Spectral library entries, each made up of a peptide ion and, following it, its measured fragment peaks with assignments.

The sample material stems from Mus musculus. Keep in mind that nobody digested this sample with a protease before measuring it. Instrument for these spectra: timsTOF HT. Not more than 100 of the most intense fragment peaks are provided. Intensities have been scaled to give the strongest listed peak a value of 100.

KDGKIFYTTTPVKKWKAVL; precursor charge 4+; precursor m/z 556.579
233.167; 22,
291.966; 22,
322.694; 44,
331.204; 29,
339.202; 20,
346.219; 24,
365.535; 26,
372.740; 24 y6^2,
373.615; 20,
386.720; 26,
401.640; 20,
404.731; 34,
421.278; 20,
429.242; 20 b4,
431.201; 21,
448.583; 24,
455.704; 19,
469.286; 30,
471.219; 26,
479.772; 22,
490.532; 20,
492.602; 25,
494.503; 33,
495.036; 21,
495.284; 25,
501.784; 22,
508.547; 28,
510.637; 20,
514.286; 21,
524.059; 36,
524.177; 21,
524.308; 21,
524.326; 23 b5-18,
530.491; 22,
533.278; 20,
534.849; 29 y9^2,
535.359; 26,
536.660; 24,
540.483; 26,
541.313; 24,
541.329; 22,
542.335; 26 b5,
545.830; 29,
547.768; 19,
548.329; 23,
548.572; 55,
550.289; 25,
552.327; 49 p-17^4,
552.335; 35,
552.570; 49,
552.578; 21 p-17^4 M+1,
553.517; 26,
554.362; 24,
564.812; 23,
566.639; 24,
566.824; 23,
585.373; 48 y10^2,
586.394; 23,
593.689; 19,
596.522; 33,
613.374; 32,
616.121; 51,
617.360; 19,
621.379; 20,
631.028; 24,
635.896; 23 y11^2,
636.398; 33 y11^2 M+1,
636.916; 34,
638.649; 28,
646.729; 26,
650.359; 23,
650.387; 21,
653.713; 22,
655.380; 22,
661.390; 25,
665.054; 25 b17^3,
686.419; 100 y12^2,
688.741; 22,
688.899; 25,
689.100; 32,
690.399; 24,
698.075; 33 b18^3,
699.064; 23 y18^3,
699.262; 29,
703.864; 35,
710.036; 26,
710.903; 20,
729.865; 23,
735.929; 20,
741.470; 26,
744.478; 24 y6,
760.409; 21,
768.458; 26,
769.354; 30,
770.941; 25,
851.174; 20,
861.242; 19,
940.590; 22,
952.966; 23,
1047.116; 22
Certainty: 99%

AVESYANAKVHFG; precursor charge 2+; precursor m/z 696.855
286.119; 13,
300.155; 12 b3,
335.147; 9,
360.165; 29 y3,
361.170; 32,
369.177; 17 b4-18,
371.198; 10,
372.118; 9,
387.185; 20 b4,
388.195; 10,
413.241; 7,
433.172; 8,
437.269; 11,
460.240; 10,
462.379; 7,
477.745; 21,
478.767; 11,
489.197; 9,
503.756; 14 y9^2,
505.291; 12,
513.758; 16,
547.276; 41 y10^2,
550.252; 12 b5,
555.275; 12,
558.254; 15,
563.295; 12,
564.871; 18,
572.799; 8,
576.794; 21 b11-18^2,
585.795; 52 b11^2,
585.814; 19,
587.323; 15 y5,
587.345; 12,
593.569; 11,
602.782; 12,
602.792; 7 y11-18^2,
603.282; 19 b6-18,
603.295; 10 y11-18^2 M+1,
611.799; 100 y11^2,
616.440; 10,
618.252; 8,
621.279; 8 b6,
621.347; 7,
622.294; 8,
624.317; 14,
624.802; 15,
651.829; 9,
658.349; 10,
658.361; 11,
658.370; 12 y6,
659.341; 17 b12^2,
659.847; 28,
661.165; 7,
661.317; 12,
661.330; 12 y12^2,
661.831; 42,
666.832; 14,
679.329; 10,
689.351; 11,
700.206; 10,
707.370; 7,
716.368; 10,
734.413; 13,
736.418; 8,
755.368; 15,
769.428; 7,
772.404; 51 y7,
772.425; 11,
772.433; 10,
773.419; 25,
784.406; 11,
790.789; 23,
796.419; 7,
806.349; 9,
843.437; 24,
843.453; 95 y8,
846.409; 12,
846.426; 13,
863.419; 17,
863.430; 8,
863.445; 13,
871.453; 14,
931.484; 13,
983.486; 8,
992.317; 17,
1006.512; 19 y9,
1018.535; 7,
1033.529; 10 b10,
1033.545; 11,
1034.527; 17,
1034.553; 15,
1058.552; 7,
1093.557; 13 y10,
1094.541; 24,
1095.561; 8,
1170.599; 10 b11,
1207.552; 12,
1222.579; 9 y11,
1222.607; 8,
1223.588; 33
Certainty: 99%

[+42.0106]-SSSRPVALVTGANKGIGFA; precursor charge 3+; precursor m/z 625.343
261.133; 22,
297.167; 14,
346.164; 6,
347.183; 9,
372.232; 9,
381.243; 9,
383.186; 8,
387.218; 8,
404.984; 7,
410.231; 11,
468.258; 19 y10^2,
472.255; 9,
479.226; 10,
480.799; 11,
506.803; 7,
511.252; 7,
520.793; 21 b10^2,
524.285; 7,
542.316; 6,
565.825; 6 y12-17^2,
569.298; 6,
569.353; 8,
570.329; 6,
574.575; 13,
580.332; 9,
580.992; 9,
583.862; 17,
598.327; 8,
605.011; 10,
608.333; 6,
611.274; 6,
612.295; 7,
613.066; 6,
615.358; 9,
617.338; 9,
617.885; 7,
619.699; 16,
620.068; 10,
620.387; 15,
642.359; 7,
649.048; 12,
656.327; 7,
656.334; 11 b6,
661.877; 7,
697.386; 7 b14-17^2,
699.371; 14,
699.390; 6 y15-17^2,
701.386; 7,
706.376; 10,
706.386; 34 y7,
707.401; 6,
709.358; 7 b7-18,
712.390; 9,
713.332; 13,
725.392; 10 b15-18^2,
726.412; 10,
727.347; 10,
727.374; 73 b7,
727.432; 10,
728.360; 10,
730.571; 15,
731.786; 11,
734.389; 10 b15^2,
734.413; 8,
735.905; 8,
745.397; 8,
745.406; 14,
751.733; 8,
755.373; 9,
777.417; 11 y8,
790.934; 14 b16^2,
801.388; 8,
810.941; 7 b17-17^2,
810.952; 9,
812.447; 13,
812.470; 14,
812.480; 8,
814.474; 7,
819.456; 7 b17^2,
827.122; 6,
829.426; 6,
834.434; 19,
834.453; 19 y9,
835.455; 23,
840.456; 100 b8,
840.476; 7,
846.460; 7,
847.422; 8,
847.459; 9,
872.472; 6,
875.477; 13,
912.519; 7,
917.479; 7 y10-18,
935.497; 35 y10,
935.520; 13,
936.485; 9,
938.242; 7,
939.514; 15,
939.534; 18 b9,
1034.569; 8 y11
Certainty: 99%